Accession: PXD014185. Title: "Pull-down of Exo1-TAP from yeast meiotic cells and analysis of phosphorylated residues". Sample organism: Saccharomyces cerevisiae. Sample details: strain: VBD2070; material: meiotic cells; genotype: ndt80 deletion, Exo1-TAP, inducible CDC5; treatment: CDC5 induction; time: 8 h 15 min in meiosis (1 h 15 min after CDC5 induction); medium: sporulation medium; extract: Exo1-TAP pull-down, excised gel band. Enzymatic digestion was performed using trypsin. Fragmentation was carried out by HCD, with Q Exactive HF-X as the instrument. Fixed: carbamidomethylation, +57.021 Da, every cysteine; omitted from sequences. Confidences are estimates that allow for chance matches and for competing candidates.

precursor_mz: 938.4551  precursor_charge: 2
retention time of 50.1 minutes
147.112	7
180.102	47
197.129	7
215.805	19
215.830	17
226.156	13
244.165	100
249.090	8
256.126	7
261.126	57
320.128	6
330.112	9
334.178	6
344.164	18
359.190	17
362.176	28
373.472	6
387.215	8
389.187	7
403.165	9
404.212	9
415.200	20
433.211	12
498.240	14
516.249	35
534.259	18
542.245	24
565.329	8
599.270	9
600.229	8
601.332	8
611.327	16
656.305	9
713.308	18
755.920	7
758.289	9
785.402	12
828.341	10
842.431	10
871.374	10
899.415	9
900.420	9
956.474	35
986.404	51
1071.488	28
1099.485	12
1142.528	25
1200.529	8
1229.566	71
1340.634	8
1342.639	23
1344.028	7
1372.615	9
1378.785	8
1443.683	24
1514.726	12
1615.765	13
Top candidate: LM(+15.99)TATISADGGGPSEIDPK (confidence 0.99)
Chemical formula: C78H130N20O31S | Theoretical neutral mass: 1874.8932 Da | Cleavages seen: 13 of 18 | Taxon: Saccharomyces cerevisiae
Ion assignments: y2 (244.165) | y13 (1229.566) | b2 (261.126) | b5-H2O (516.249) | y10 (956.474) | y11 (1071.488) | b3 (362.176) | y12 (1142.528) | y15 (1443.683) | internal-PSEID (542.245) | y14 (1342.639) | b4-H2O (415.200) | b3-H2O (344.164) | b5 (534.259) | y3 (359.190) | y17 (1615.765) | y2-H2O (226.156) | b4 (433.211) | y7 (785.402) | y16 (1514.726) | y8 (842.431) | b15-CH4SO (1340.634) | internal-M(+15.99)T (249.090) | b2-CH4SO (197.129) | y1 (147.112) | a3 (334.178) | internal-M(+15.99)TA (320.128)